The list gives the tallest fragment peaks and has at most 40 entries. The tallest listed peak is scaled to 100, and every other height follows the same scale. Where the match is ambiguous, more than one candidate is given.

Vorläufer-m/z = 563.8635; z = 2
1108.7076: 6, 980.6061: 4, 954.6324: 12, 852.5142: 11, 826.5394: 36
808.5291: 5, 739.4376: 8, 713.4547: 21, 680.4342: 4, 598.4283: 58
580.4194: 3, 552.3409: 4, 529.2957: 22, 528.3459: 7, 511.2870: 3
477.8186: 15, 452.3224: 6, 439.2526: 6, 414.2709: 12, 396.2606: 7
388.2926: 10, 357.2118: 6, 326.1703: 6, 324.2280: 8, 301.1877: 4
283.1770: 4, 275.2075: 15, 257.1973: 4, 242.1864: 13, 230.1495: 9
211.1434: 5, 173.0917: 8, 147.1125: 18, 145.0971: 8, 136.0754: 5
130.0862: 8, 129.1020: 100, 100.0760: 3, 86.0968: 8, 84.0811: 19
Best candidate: ATKLDPILKK (0.99)
Elemental formula: C52H95N13O14
Calculated monoisotopic mass: 1125.7121 Da
Intensity explained: 95%
Bond coverage: 8 of 9
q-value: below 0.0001
Matched peaks:
immonium K-NH3	84.0811
immonium L/I	86.0968
y1-H2O	129.1020
y1-NH3	130.0862
a2	145.0971
y1	147.1125
b2	173.0917
int PI	211.1434
int TK	230.1495
int KL	242.1864
y2-H2O	257.1973
y2	275.2075
b3-H2O	283.1770
b3	301.1877
int PIL	324.2280
int LDP	326.1703
int KLD	357.2118
y3	388.2926
b4-H2O	396.2606
b4	414.2709
int LDPI	439.2526
int PILK	452.3224
y8++	477.8186
b5-H2O	511.2870
y9++	528.3459
b5	529.2957
y5	598.4283
y6	713.4547
b7	739.4376
y7-H2O	808.5291
y7	826.5394
b8	852.5142
y8	954.6324
b9	980.6061

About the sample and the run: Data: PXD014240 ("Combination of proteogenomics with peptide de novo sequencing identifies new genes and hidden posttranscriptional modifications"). The biological source of the sample is Sordaria macrospora. Digestion: trypsin.